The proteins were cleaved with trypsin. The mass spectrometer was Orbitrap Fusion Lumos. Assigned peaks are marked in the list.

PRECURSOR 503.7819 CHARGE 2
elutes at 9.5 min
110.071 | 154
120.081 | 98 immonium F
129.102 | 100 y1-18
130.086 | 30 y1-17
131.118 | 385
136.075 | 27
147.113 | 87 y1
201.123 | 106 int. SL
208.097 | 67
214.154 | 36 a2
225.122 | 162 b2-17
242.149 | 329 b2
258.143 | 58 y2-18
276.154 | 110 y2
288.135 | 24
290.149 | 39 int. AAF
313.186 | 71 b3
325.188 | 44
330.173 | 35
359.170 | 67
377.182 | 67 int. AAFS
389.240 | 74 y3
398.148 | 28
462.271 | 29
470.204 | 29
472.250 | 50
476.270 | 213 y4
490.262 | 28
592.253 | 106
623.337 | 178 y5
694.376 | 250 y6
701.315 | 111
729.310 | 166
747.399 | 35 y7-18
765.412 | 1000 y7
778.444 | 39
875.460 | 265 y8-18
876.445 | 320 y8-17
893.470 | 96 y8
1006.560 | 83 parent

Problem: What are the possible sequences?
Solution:
1. LQAAFSLEK (confidence 99%)

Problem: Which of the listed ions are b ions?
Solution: b2 and b3.

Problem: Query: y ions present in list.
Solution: y1, y2, y3, y4, y5, y6, y7 and y8.